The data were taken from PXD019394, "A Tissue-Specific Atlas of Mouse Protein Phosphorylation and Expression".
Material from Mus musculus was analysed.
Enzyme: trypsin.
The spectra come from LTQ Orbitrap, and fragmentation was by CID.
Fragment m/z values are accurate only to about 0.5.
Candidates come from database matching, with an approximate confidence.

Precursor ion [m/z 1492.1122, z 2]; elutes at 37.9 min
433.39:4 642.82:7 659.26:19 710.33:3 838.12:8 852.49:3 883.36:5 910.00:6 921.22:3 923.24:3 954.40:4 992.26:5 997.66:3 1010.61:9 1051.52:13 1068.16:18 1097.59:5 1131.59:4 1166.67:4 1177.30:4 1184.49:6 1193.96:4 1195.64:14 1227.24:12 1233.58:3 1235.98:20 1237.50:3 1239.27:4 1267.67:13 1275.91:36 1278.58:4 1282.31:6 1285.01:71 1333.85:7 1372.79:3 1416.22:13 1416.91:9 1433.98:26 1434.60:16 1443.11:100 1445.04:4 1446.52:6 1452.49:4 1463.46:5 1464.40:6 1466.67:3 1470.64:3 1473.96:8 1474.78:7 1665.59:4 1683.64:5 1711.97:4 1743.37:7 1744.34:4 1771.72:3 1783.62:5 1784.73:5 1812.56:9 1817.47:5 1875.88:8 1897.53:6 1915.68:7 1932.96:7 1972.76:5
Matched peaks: y4 at 433.39, y6 +PE at 659.26, y9 +GAS[Phospho] at 954.40, y10 +P at 1051.52, y12 +SG at 1195.64, y25^2+ at 1285.01, b9 at 1068.16, b18 at 1875.88, b19 +G at 1932.96, y11-H3PO4 at 1010.61, y12-H3PO4 at 1097.59, y13-H3PO4 at 1184.49, y19-H2O at 1783.62, y19-H3PO4^2+ at 852.49, y25-H3PO4^2+ at 1235.98, y25-H2O^2+ at 1275.91, b8-H2O at 921.22, b12-H2O at 1278.58, b16-H2O at 1683.64, b17-NH3 at 1771.72, precursor-H3PO4^2+ at 1443.11
Peptide call: LGEDPYYTENGGGQGYSSGPGAS[Phospho]PETQGK
Estimated probability: 90%
Runners-up: none
Modified residues: phosphorylation on S23
Theoretical neutral mass: 2982.2193 Da
Mass error: -3.2 ppm
Intensity explained: 57%
Species: Mus musculus
Measured neutral mass: 2982.210 Da
Order not shown by the fragments: L1-D4, P5-E9, N10-S17, G21-S23, P24-E25, T26-K29